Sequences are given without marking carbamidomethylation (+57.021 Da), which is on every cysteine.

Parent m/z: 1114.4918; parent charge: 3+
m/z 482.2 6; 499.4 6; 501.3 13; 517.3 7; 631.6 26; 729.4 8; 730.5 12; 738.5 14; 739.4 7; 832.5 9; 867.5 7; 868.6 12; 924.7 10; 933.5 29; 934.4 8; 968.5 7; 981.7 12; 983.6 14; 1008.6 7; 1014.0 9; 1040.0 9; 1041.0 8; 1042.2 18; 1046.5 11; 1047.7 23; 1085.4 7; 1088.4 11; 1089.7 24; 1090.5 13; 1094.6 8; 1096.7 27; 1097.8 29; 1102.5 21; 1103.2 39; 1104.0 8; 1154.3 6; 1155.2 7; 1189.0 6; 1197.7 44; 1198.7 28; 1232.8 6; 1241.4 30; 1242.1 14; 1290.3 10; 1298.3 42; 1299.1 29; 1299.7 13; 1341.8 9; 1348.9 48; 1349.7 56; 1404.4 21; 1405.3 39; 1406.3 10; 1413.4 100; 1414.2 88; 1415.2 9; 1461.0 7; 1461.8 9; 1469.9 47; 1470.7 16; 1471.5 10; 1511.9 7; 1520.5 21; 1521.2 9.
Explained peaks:
y4 501.3
y7 +ESD 832.5
y8 +T 933.5
y9 +I 1046.5
y11^2+ +SQ 631.6
y13^2+ +DV 738.5
y15^2+ +EE 867.5
y17^2+ +NN 981.7
y19^2+ +TD 1089.7
y20^2+ +E 1154.3
y21^2+ +S 1197.7
y22^2+ +S 1241.4
y23^2+ +N 1298.3
y24^2+ +T 1348.9
y25^2+ +E 1413.4
y27^2+ +TI 1520.5
y27^3+ 1014.0
y28^3+ +T 1047.7
b5 517.3
b5-18 499.4
b7-18 729.4
y16^2+ or b17-18^2+ 924.7
y26^2+ or b27^2+ 1469.9
y8 isotope 934.4
Candidate peptides:
1) SNTTIETNSSETDNNEEDVSQITESDPEKK: 99%
Chemical formula: C132H213N37O64; Theoretical neutral mass: 3340.4550 Da; Precursor mass error: -0.4 ppm; Intensity explained: 45%; Bonds covered: 17 of 29; Protein: Mitochondria-eating protein C-terminal domain-containing protein (CGI_10002332, K1PU25); Protein's organism: Magallana gigas; Measured neutral mass: 3340.454 Da; Residues whose order the peaks leave open: S1-N2, T4-I5, T12-D13, D18-V19, S20-Q21, E24-D26, P27-K30

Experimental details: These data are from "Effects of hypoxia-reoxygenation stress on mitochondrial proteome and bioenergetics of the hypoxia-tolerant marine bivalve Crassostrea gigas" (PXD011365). The sample was prepared from Magallana gigas. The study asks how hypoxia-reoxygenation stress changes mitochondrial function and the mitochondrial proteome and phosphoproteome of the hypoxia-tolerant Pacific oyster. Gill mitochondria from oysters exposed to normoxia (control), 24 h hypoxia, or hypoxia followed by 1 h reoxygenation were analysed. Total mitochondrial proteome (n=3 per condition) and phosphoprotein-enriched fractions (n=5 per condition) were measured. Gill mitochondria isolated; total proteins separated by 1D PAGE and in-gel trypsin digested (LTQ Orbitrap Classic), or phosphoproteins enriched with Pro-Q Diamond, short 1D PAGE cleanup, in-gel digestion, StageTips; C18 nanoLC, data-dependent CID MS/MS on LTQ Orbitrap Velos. Experimental condition: material: gill mitochondria; extract: phosphoprotein-enriched mitochondrial proteins. Proteins were cut into peptides with trypsin. The fragment scans are low resolution (about ±0.5 m/z).